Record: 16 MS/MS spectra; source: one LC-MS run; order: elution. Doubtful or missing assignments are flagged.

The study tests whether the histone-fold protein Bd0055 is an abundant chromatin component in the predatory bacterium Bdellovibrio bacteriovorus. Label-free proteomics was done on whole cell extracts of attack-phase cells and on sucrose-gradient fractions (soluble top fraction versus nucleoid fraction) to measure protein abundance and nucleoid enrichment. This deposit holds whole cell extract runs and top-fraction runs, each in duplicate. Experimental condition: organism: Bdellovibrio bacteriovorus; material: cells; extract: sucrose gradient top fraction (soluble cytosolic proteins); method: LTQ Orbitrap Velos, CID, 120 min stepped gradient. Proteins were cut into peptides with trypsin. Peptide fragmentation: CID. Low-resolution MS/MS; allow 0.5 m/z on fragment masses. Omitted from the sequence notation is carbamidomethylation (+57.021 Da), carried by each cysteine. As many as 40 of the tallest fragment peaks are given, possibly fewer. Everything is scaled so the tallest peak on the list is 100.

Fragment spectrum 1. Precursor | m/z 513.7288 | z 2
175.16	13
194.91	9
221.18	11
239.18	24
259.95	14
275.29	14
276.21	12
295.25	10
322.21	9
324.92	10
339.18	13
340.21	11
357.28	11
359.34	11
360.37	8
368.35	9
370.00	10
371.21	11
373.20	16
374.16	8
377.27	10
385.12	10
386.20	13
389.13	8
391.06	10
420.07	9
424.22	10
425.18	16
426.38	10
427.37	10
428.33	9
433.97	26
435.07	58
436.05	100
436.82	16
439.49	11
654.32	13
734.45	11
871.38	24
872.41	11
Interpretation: KEDHSHHH
ID confidence: good, 90%
Identified fragments:
175.16	13 (unassigned)
194.91	9 (unassigned)
221.18	11 (unassigned)
239.18	24 (unassigned)
259.95	14 (unassigned)
275.29	14 (unassigned)
276.21	12 (unassigned)
295.25	10 (unassigned)
322.21	9 (unassigned)
324.92	10 (unassigned)
339.18	13 (unassigned)
340.21	11 (unassigned)
357.28	11 (unassigned)
359.34	11 (unassigned)
360.37	8 (unassigned)
368.35	9 (unassigned)
370.00	10 (unassigned)
371.21	11 (unassigned)
373.20	16 (b3)
374.16	8 (unassigned)
377.27	10 (unassigned)
385.12	10 (unassigned)
386.20	13 (unassigned)
389.13	8 (unassigned)
391.06	10 (unassigned)
420.07	9 (unassigned)
424.22	10 (unassigned)
425.18	16 (unassigned)
426.38	10 (unassigned)
427.37	10 (unassigned)
428.33	9 (unassigned)
433.97	26 (unassigned)
435.07	58 (unassigned)
436.05	100 (b7^2)
436.82	16 (unassigned)
439.49	11 (unassigned)
654.32	13 (y5)
734.45	11 (b6)
871.38	24 (b7)
872.41	11 (b7 M+1)

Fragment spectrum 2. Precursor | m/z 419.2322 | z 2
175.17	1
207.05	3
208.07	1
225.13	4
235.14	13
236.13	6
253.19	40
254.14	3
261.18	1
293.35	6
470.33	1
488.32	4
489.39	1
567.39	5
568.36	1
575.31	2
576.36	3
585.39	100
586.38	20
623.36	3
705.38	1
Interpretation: DHPTLVR
ID confidence: firm, 98%
Identified fragments:
175.17	1 (y1)
207.05	3 (unassigned)
208.07	1 (unassigned)
225.13	4 (a2)
235.14	13 (b2-H2O)
236.13	6 (unassigned)
253.19	40 (b2)
254.14	3 (unassigned)
261.18	1 (unassigned)
293.35	6 (y5^2)
470.33	1 (unassigned)
488.32	4 (y4)
489.39	1 (y4 M+1)
567.39	5 (y5-H2O)
568.36	1 (unassigned)
575.31	2 (unassigned)
576.36	3 (unassigned)
585.39	100 (y5)
586.38	20 (y5 M+1)
623.36	3 (unassigned)
705.38	1 (unassigned)

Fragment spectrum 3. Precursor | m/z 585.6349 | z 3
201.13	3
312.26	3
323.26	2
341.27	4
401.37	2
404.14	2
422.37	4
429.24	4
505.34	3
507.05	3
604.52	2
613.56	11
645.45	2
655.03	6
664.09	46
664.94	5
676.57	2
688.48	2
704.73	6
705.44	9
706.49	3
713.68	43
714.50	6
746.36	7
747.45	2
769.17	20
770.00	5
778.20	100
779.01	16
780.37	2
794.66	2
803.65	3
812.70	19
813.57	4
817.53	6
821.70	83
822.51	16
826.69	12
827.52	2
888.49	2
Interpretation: ISEVTAEHAATLQAGEK
ID confidence: firm, 99%
Identified fragments:
201.13	3 (b2)
312.26	3 (b3-H2O)
323.26	2 (y6^2)
341.27	4 (unassigned)
401.37	2 (unassigned)
404.14	2 (y4)
422.37	4 (unassigned)
429.24	4 (b4)
505.34	3 (b10^2)
507.05	3 (unassigned)
604.52	2 (unassigned)
613.56	11 (y12^2)
645.45	2 (y6)
655.03	6 (unassigned)
664.09	46 (y13^2)
664.94	5 (unassigned)
676.57	2 (b13^2)
688.48	2 (unassigned)
704.73	6 (unassigned)
705.44	9 (unassigned)
706.49	3 (unassigned)
713.68	43 (y14^2)
714.50	6 (unassigned)
746.36	7 (y7)
747.45	2 (y7 M+1)
769.17	20 (y15-H2O^2)
770.00	5 (unassigned)
778.20	100 (y15^2)
779.01	16 (unassigned)
780.37	2 (unassigned)
794.66	2 (unassigned)
803.65	3 (unassigned)
812.70	19 (y16-H2O^2)
813.57	4 (unassigned)
817.53	6 (y8)
821.70	83 (y16^2)
822.51	16 (unassigned)
826.69	12 (unassigned)
827.52	2 (unassigned)
888.49	2 (y9)

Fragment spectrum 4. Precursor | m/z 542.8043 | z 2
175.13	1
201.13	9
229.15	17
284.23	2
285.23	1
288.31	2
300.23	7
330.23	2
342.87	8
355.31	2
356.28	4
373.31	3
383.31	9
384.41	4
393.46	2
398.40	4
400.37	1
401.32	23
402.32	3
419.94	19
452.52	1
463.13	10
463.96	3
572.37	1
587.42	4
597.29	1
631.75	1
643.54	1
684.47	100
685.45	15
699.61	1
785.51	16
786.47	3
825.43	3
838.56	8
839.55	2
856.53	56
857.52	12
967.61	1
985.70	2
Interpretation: VEATPADILR
ID confidence: firm, 99%
Identified fragments:
175.13	1 (y1)
201.13	9 (a2)
229.15	17 (b2)
284.23	2 (unassigned)
285.23	1 (unassigned)
288.31	2 (y2)
300.23	7 (b3)
330.23	2 (unassigned)
342.87	8 (y6^2)
355.31	2 (unassigned)
356.28	4 (unassigned)
373.31	3 (a4)
383.31	9 (y3-H2O or b4-H2O)
384.41	4 (unassigned)
393.46	2 (unassigned)
398.40	4 (unassigned)
400.37	1 (unassigned)
401.32	23 (y3 or b4)
402.32	3 (unassigned)
419.94	19 (y8-H2O^2)
452.52	1 (unassigned)
463.13	10 (unassigned)
463.96	3 (unassigned)
572.37	1 (unassigned)
587.42	4 (y5)
597.29	1 (unassigned)
631.75	1 (unassigned)
643.54	1 (unassigned)
684.47	100 (y6)
685.45	15 (y6 M+1)
699.61	1 (unassigned)
785.51	16 (y7)
786.47	3 (y7 M+1)
825.43	3 (unassigned)
838.56	8 (y8-H2O)
839.55	2 (unassigned)
856.53	56 (y8)
857.52	12 (y8 M+1)
967.61	1 (y9-H2O)
985.70	2 (unassigned)

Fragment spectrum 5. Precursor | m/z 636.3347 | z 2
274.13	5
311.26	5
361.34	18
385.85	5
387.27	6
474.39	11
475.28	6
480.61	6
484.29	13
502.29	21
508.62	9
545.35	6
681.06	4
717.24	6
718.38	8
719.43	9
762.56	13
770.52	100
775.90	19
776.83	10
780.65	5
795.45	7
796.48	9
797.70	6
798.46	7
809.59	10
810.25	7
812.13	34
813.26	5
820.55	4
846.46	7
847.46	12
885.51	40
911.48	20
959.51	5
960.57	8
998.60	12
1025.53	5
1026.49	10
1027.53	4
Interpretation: GSELDPQALSVR
ID confidence: firm, 99%
Identified fragments:
274.13	5 (b3)
311.26	5 (unassigned)
361.34	18 (y3)
385.85	5 (y7^2)
387.27	6 (b4)
474.39	11 (y4)
475.28	6 (unassigned)
480.61	6 (unassigned)
484.29	13 (b5-H2O)
502.29	21 (b5)
508.62	9 (unassigned)
545.35	6 (y5)
681.06	4 (unassigned)
717.24	6 (unassigned)
718.38	8 (unassigned)
719.43	9 (unassigned)
762.56	13 (unassigned)
770.52	100 (y7)
775.90	19 (unassigned)
776.83	10 (unassigned)
780.65	5 (unassigned)
795.45	7 (unassigned)
796.48	9 (unassigned)
797.70	6 (unassigned)
798.46	7 (b8)
809.59	10 (unassigned)
810.25	7 (unassigned)
812.13	34 (unassigned)
813.26	5 (unassigned)
820.55	4 (unassigned)
846.46	7 (unassigned)
847.46	12 (unassigned)
885.51	40 (y8)
911.48	20 (b9)
959.51	5 (unassigned)
960.57	8 (unassigned)
998.60	12 (y9)
1025.53	5 (unassigned)
1026.49	10 (unassigned)
1027.53	4 (unassigned)

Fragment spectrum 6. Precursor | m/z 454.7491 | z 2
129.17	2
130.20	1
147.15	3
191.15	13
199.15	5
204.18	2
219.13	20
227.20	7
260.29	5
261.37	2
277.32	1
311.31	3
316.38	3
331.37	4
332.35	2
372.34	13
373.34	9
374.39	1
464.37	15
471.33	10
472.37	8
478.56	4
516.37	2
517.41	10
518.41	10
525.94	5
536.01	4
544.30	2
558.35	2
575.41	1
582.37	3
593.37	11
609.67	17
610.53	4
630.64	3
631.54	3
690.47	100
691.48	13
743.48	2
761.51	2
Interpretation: FAPELFGK
ID confidence: firm, 99%
Identified fragments:
129.17	2 (y1-H2O)
130.20	1 (unassigned)
147.15	3 (y1)
191.15	13 (a2)
199.15	5 (unassigned)
204.18	2 (y2)
219.13	20 (b2)
227.20	7 (unassigned)
260.29	5 (unassigned)
261.37	2 (unassigned)
277.32	1 (unassigned)
311.31	3 (unassigned)
316.38	3 (b3)
331.37	4 (unassigned)
332.35	2 (unassigned)
372.34	13 (y7-H2O^2)
373.34	9 (unassigned)
374.39	1 (unassigned)
464.37	15 (y4)
471.33	10 (unassigned)
472.37	8 (unassigned)
478.56	4 (unassigned)
516.37	2 (unassigned)
517.41	10 (unassigned)
518.41	10 (unassigned)
525.94	5 (unassigned)
536.01	4 (unassigned)
544.30	2 (unassigned)
558.35	2 (b5)
575.41	1 (y5-H2O)
582.37	3 (unassigned)
593.37	11 (y5)
609.67	17 (unassigned)
610.53	4 (unassigned)
630.64	3 (unassigned)
631.54	3 (unassigned)
690.47	100 (y6)
691.48	13 (y6 M+1)
743.48	2 (y7-H2O)
761.51	2 (unassigned)

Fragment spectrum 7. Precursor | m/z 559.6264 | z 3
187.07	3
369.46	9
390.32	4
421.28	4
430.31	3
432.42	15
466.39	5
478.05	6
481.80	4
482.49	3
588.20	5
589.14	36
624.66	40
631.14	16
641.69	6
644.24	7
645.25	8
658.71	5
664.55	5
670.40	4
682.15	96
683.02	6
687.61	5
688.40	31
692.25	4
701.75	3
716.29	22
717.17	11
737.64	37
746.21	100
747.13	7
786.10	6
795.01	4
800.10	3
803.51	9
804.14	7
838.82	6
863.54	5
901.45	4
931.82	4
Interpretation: ADQDAITVFAENVRK
ID confidence: firm, 99%
Identified fragments:
187.07	3 (b2)
369.46	9 (unassigned)
390.32	4 (unassigned)
421.28	4 (unassigned)
430.31	3 (unassigned)
432.42	15 (y7^2)
466.39	5 (unassigned)
478.05	6 (unassigned)
481.80	4 (unassigned)
482.49	3 (unassigned)
588.20	5 (unassigned)
589.14	36 (y10^2)
624.66	40 (y11^2)
631.14	16 (unassigned)
641.69	6 (unassigned)
644.24	7 (unassigned)
645.25	8 (y5)
658.71	5 (unassigned)
664.55	5 (unassigned)
670.40	4 (unassigned)
682.15	96 (y12^2)
683.02	6 (unassigned)
687.61	5 (unassigned)
688.40	31 (unassigned)
692.25	4 (unassigned)
701.75	3 (unassigned)
716.29	22 (y6)
717.17	11 (y6 M+1)
737.64	37 (unassigned)
746.21	100 (y13^2)
747.13	7 (unassigned)
786.10	6 (unassigned)
795.01	4 (unassigned)
800.10	3 (unassigned)
803.51	9 (y14^2)
804.14	7 (unassigned)
838.82	6 (unassigned)
863.54	5 (y7)
901.45	4 (unassigned)
931.82	4 (unassigned)

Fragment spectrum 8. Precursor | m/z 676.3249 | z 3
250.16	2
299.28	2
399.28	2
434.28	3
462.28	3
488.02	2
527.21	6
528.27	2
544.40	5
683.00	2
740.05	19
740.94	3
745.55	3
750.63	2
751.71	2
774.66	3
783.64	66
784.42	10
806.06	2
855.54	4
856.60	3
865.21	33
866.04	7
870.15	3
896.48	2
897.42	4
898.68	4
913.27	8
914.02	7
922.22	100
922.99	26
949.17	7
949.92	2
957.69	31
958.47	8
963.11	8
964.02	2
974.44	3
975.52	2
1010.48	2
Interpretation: IANYSDIYINDAFGASHR
ID confidence: firm, 99%
Identified fragments:
250.16	2 (unassigned)
299.28	2 (b3)
399.28	2 (y3)
434.28	3 (a4)
462.28	3 (b4)
488.02	2 (unassigned)
527.21	6 (unassigned)
528.27	2 (unassigned)
544.40	5 (y10^2)
683.00	2 (unassigned)
740.05	19 (y13^2)
740.94	3 (unassigned)
745.55	3 (y7)
750.63	2 (unassigned)
751.71	2 (unassigned)
774.66	3 (unassigned)
783.64	66 (y14^2)
784.42	10 (unassigned)
806.06	2 (b15-H2O^2)
855.54	4 (unassigned)
856.60	3 (unassigned)
865.21	33 (y15^2)
866.04	7 (unassigned)
870.15	3 (unassigned)
896.48	2 (unassigned)
897.42	4 (unassigned)
898.68	4 (unassigned)
913.27	8 (unassigned)
914.02	7 (unassigned)
922.22	100 (y16^2)
922.99	26 (unassigned)
949.17	7 (unassigned)
949.92	2 (unassigned)
957.69	31 (y17^2)
958.47	8 (unassigned)
963.11	8 (unassigned)
964.02	2 (unassigned)
974.44	3 (y9)
975.52	2 (y9 M+1)
1010.48	2 (unassigned)

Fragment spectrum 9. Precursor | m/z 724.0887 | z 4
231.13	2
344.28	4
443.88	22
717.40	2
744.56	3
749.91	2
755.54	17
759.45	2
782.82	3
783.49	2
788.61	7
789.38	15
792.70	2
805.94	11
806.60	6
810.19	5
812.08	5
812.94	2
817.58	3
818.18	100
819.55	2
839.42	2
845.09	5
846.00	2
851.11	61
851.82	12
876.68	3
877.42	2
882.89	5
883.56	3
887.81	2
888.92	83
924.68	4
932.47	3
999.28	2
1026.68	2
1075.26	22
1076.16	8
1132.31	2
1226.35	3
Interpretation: VMLVSTNPGFNDMHDSFDPISEERR
ID confidence: firm, 99%
Identified fragments:
231.13	2 (b2)
344.28	4 (b3)
443.88	22 (y7^2)
717.40	2 (unassigned)
744.56	3 (y12^2)
749.91	2 (unassigned)
755.54	17 (unassigned)
759.45	2 (unassigned)
782.82	3 (unassigned)
783.49	2 (unassigned)
788.61	7 (unassigned)
789.38	15 (y6)
792.70	2 (unassigned)
805.94	11 (unassigned)
806.60	6 (unassigned)
810.19	5 (y13^2)
812.08	5 (unassigned)
812.94	2 (unassigned)
817.58	3 (unassigned)
818.18	100 (y21^3)
819.55	2 (unassigned)
839.42	2 (unassigned)
845.09	5 (unassigned)
846.00	2 (unassigned)
851.11	61 (y22^3)
851.82	12 (unassigned)
876.68	3 (unassigned)
877.42	2 (unassigned)
882.89	5 (unassigned)
883.56	3 (unassigned)
887.81	2 (unassigned)
888.92	83 (unassigned)
924.68	4 (y15^2)
932.47	3 (unassigned)
999.28	2 (unassigned)
1026.68	2 (y17^2)
1075.26	22 (y18^2)
1076.16	8 (unassigned)
1132.31	2 (y19^2)
1226.35	3 (y21^2)

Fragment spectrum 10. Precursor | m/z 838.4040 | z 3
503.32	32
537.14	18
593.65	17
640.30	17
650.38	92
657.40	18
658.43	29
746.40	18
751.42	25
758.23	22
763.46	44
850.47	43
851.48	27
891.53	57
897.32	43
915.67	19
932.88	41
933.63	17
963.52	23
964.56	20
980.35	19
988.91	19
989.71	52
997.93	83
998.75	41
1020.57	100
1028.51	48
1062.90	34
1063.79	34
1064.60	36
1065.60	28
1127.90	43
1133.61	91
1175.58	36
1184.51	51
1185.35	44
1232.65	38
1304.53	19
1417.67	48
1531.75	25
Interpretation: TPDERFPGAVDTYTIEALM(+15.99)QDK
ID confidence: good, 90%
Identified fragments:
503.32	32 (unassigned)
537.14	18 (y4)
593.65	17 (b11^2)
640.30	17 (unassigned)
650.38	92 (y5)
657.40	18 (unassigned)
658.43	29 (unassigned)
746.40	18 (b6)
751.42	25 (unassigned)
758.23	22 (unassigned)
763.46	44 (unassigned)
850.47	43 (y7)
851.48	27 (y7 M+1)
891.53	57 (unassigned)
897.32	43 (b16^2)
915.67	19 (unassigned)
932.88	41 (b17^2)
933.63	17 (unassigned)
963.52	23 (y8)
964.56	20 (unassigned)
980.35	19 (unassigned)
988.91	19 (b18^2)
989.71	52 (unassigned)
997.93	83 (unassigned)
998.75	41 (unassigned)
1020.57	100 (unassigned)
1028.51	48 (unassigned)
1062.90	34 (b19^2)
1063.79	34 (unassigned)
1064.60	36 (y9)
1065.60	28 (y9 M+1)
1127.90	43 (unassigned)
1133.61	91 (unassigned)
1175.58	36 (unassigned)
1184.51	51 (b21^2)
1185.35	44 (unassigned)
1232.65	38 (unassigned)
1304.53	19 (unassigned)
1417.67	48 (unassigned)
1531.75	25 (unassigned)

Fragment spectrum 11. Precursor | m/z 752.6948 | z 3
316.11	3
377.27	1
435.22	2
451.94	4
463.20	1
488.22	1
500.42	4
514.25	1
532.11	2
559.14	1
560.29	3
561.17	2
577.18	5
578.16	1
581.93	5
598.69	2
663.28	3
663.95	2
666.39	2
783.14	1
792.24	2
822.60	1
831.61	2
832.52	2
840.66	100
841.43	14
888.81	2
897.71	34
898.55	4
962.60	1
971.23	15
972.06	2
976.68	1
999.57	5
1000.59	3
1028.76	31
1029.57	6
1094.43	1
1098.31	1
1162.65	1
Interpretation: AEDFNPEQYYPHVTLGFTK
ID confidence: firm, 99%
Identified fragments:
316.11	3 (b3)
377.27	1 (unassigned)
435.22	2 (unassigned)
451.94	4 (y8^2)
463.20	1 (b4)
488.22	1 (unassigned)
500.42	4 (y9^2)
514.25	1 (unassigned)
532.11	2 (unassigned)
559.14	1 (unassigned)
560.29	3 (b5-NH3)
561.17	2 (unassigned)
577.18	5 (b5)
578.16	1 (b5 M+1)
581.93	5 (y10^2)
598.69	2 (y15^3)
663.28	3 (y11^2)
663.95	2 (unassigned)
666.39	2 (unassigned)
783.14	1 (unassigned)
792.24	2 (y13^2)
822.60	1 (unassigned)
831.61	2 (unassigned)
832.52	2 (unassigned)
840.66	100 (y14^2)
841.43	14 (unassigned)
888.81	2 (unassigned)
897.71	34 (y15^2)
898.55	4 (unassigned)
962.60	1 (unassigned)
971.23	15 (y16^2)
972.06	2 (unassigned)
976.68	1 (unassigned)
999.57	5 (y9)
1000.59	3 (y9 M+1)
1028.76	31 (y17^2)
1029.57	6 (unassigned)
1094.43	1 (b9)
1098.31	1 (unassigned)
1162.65	1 (y10)

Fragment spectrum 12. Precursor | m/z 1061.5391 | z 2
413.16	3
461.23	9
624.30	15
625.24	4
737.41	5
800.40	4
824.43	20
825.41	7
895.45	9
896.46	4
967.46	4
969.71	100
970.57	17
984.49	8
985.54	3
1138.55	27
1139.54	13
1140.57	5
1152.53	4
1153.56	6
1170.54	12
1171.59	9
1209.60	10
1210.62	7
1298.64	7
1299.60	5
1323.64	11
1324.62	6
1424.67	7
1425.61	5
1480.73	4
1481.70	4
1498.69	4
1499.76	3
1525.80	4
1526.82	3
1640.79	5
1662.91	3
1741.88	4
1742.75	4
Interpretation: ALPVTDTTNAWGASIYWQK
ID confidence: firm, 99%
Identified fragments:
413.16	3 (unassigned)
461.23	9 (y3)
624.30	15 (y4)
625.24	4 (y4 M+1)
737.41	5 (y5)
800.40	4 (unassigned)
824.43	20 (y6)
825.41	7 (y6 M+1)
895.45	9 (y7)
896.46	4 (unassigned)
967.46	4 (b10-NH3)
969.71	100 (y17^2)
970.57	17 (unassigned)
984.49	8 (b10)
985.54	3 (b10 M+1)
1138.55	27 (y9)
1139.54	13 (y9 M+1)
1140.57	5 (unassigned)
1152.53	4 (b11-H2O)
1153.56	6 (b11-NH3)
1170.54	12 (b11)
1171.59	9 (b11 M+1)
1209.60	10 (y10)
1210.62	7 (unassigned)
1298.64	7 (b13)
1299.60	5 (b13 M+1)
1323.64	11 (y11)
1324.62	6 (y11 M+1)
1424.67	7 (y12)
1425.61	5 (y12 M+1)
1480.73	4 (b15-H2O)
1481.70	4 (unassigned)
1498.69	4 (b15)
1499.76	3 (b15 M+1)
1525.80	4 (y13)
1526.82	3 (y13 M+1)
1640.79	5 (y14)
1662.91	3 (unassigned)
1741.88	4 (y15)
1742.75	4 (y15 M+1)

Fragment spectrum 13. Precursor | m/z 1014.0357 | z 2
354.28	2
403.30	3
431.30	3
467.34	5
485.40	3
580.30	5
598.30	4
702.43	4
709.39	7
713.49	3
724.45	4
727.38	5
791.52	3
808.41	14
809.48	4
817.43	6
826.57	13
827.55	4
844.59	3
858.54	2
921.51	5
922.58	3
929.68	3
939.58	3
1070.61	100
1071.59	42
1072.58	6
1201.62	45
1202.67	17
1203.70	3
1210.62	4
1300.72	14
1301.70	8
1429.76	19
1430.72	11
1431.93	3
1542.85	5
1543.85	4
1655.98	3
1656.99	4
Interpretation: SAGGVLIEVMPGVDEAVVER
ID confidence: good, 90%
Identified fragments:
354.28	2 (b5-H2O)
403.30	3 (y3)
431.30	3 (unassigned)
467.34	5 (b6-H2O)
485.40	3 (unassigned)
580.30	5 (b7-H2O)
598.30	4 (b7)
702.43	4 (y6)
709.39	7 (b8-H2O)
713.49	3 (unassigned)
724.45	4 (unassigned)
727.38	5 (b8)
791.52	3 (unassigned)
808.41	14 (b9-H2O)
809.48	4 (unassigned)
817.43	6 (y7)
826.57	13 (b9)
827.55	4 (b9 M+1)
844.59	3 (unassigned)
858.54	2 (unassigned)
921.51	5 (unassigned)
922.58	3 (unassigned)
929.68	3 (unassigned)
939.58	3 (b10-H2O)
1070.61	100 (y10)
1071.59	42 (y10 M+1)
1072.58	6 (unassigned)
1201.62	45 (y11)
1202.67	17 (y11 M+1)
1203.70	3 (unassigned)
1210.62	4 (b13)
1300.72	14 (y12)
1301.70	8 (y12 M+1)
1429.76	19 (y13)
1430.72	11 (y13 M+1)
1431.93	3 (unassigned)
1542.85	5 (y14)
1543.85	4 (y14 M+1)
1655.98	3 (y15)
1656.99	4 (y15 M+1)

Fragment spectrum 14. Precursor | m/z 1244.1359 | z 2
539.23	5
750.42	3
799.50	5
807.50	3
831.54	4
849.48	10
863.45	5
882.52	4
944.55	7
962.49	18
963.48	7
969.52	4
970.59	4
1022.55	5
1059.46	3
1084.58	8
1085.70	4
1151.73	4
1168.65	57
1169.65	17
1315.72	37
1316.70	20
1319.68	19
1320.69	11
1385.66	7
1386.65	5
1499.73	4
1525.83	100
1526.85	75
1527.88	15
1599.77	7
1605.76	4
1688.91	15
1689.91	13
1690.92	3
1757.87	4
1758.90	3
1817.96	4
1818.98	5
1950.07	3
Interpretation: IVGISAEEYPIFPTYNSQAFIK
ID confidence: good, 90%
Identified fragments:
539.23	5 (unassigned)
750.42	3 (unassigned)
799.50	5 (b8)
807.50	3 (y7)
831.54	4 (unassigned)
849.48	10 (unassigned)
863.45	5 (unassigned)
882.52	4 (unassigned)
944.55	7 (b9-H2O)
962.49	18 (b9)
963.48	7 (b9 M+1)
969.52	4 (unassigned)
970.59	4 (y8)
1022.55	5 (unassigned)
1059.46	3 (b10)
1084.58	8 (unassigned)
1085.70	4 (unassigned)
1151.73	4 (y10-NH3)
1168.65	57 (y10)
1169.65	17 (y10 M+1)
1315.72	37 (y11)
1316.70	20 (y11 M+1)
1319.68	19 (b12)
1320.69	11 (b12 M+1)
1385.66	7 (unassigned)
1386.65	5 (unassigned)
1499.73	4 (b14-H2O)
1525.83	100 (y13)
1526.85	75 (y13 M+1)
1527.88	15 (unassigned)
1599.77	7 (unassigned)
1605.76	4 (unassigned)
1688.91	15 (y14)
1689.91	13 (y14 M+1)
1690.92	3 (unassigned)
1757.87	4 (unassigned)
1758.90	3 (unassigned)
1817.96	4 (y15)
1818.98	5 (y15 M+1)
1950.07	3 (unassigned)

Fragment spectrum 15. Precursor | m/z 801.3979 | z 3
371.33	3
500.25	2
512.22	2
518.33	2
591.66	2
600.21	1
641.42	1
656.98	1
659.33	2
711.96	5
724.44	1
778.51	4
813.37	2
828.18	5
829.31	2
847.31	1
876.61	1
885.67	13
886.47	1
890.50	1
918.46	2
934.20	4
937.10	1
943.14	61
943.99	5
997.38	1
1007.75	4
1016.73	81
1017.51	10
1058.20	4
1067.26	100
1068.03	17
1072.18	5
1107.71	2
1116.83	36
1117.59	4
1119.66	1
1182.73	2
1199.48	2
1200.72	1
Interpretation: GIVTFDDVATAIQEEATEDIHK
ID confidence: firm, 99%
Identified fragments:
371.33	3 (b4)
500.25	2 (b5-H2O)
512.22	2 (unassigned)
518.33	2 (unassigned)
591.66	2 (unassigned)
600.21	1 (unassigned)
641.42	1 (unassigned)
656.98	1 (unassigned)
659.33	2 (unassigned)
711.96	5 (y19^3)
724.44	1 (unassigned)
778.51	4 (y14^2)
813.37	2 (y7)
828.18	5 (y15^2)
829.31	2 (unassigned)
847.31	1 (unassigned)
876.61	1 (unassigned)
885.67	13 (y16^2)
886.47	1 (unassigned)
890.50	1 (unassigned)
918.46	2 (unassigned)
934.20	4 (unassigned)
937.10	1 (unassigned)
943.14	61 (y17^2)
943.99	5 (unassigned)
997.38	1 (unassigned)
1007.75	4 (unassigned)
1016.73	81 (y18^2)
1017.51	10 (unassigned)
1058.20	4 (y19-H2O^2)
1067.26	100 (y19^2)
1068.03	17 (unassigned)
1072.18	5 (unassigned)
1107.71	2 (y20-H2O^2)
1116.83	36 (y20^2)
1117.59	4 (unassigned)
1119.66	1 (unassigned)
1182.73	2 (unassigned)
1199.48	2 (unassigned)
1200.72	1 (unassigned)

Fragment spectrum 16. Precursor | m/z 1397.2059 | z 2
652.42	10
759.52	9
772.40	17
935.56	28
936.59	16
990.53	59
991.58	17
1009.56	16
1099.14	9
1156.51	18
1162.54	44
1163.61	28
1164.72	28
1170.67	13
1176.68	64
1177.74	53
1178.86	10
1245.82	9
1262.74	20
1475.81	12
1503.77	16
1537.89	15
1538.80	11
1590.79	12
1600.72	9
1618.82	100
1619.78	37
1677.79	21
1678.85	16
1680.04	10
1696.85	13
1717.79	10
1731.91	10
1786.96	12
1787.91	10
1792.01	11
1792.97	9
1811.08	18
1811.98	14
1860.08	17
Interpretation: GLGEFSSVPEISDTLVNLYGNEVPTR
ID confidence: tentative, 60%
Identified fragments:
652.42	10 (unassigned)
759.52	9 (b8-H2O)
772.40	17 (y7)
935.56	28 (y8)
936.59	16 (y8 M+1)
990.53	59 (unassigned)
991.58	17 (unassigned)
1009.56	16 (unassigned)
1099.14	9 (unassigned)
1156.51	18 (unassigned)
1162.54	44 (y10)
1163.61	28 (y10 M+1)
1164.72	28 (unassigned)
1170.67	13 (unassigned)
1176.68	64 (unassigned)
1177.74	53 (unassigned)
1178.86	10 (unassigned)
1245.82	9 (unassigned)
1262.74	20 (unassigned)
1475.81	12 (y13)
1503.77	16 (unassigned)
1537.89	15 (unassigned)
1538.80	11 (unassigned)
1590.79	12 (y14)
1600.72	9 (unassigned)
1618.82	100 (unassigned)
1619.78	37 (unassigned)
1677.79	21 (y15)
1678.85	16 (y15 M+1)
1680.04	10 (unassigned)
1696.85	13 (unassigned)
1717.79	10 (unassigned)
1731.91	10 (unassigned)
1786.96	12 (unassigned)
1787.91	10 (unassigned)
1792.01	11 (unassigned)
1792.97	9 (unassigned)
1811.08	18 (unassigned)
1811.98	14 (unassigned)
1860.08	17 (unassigned)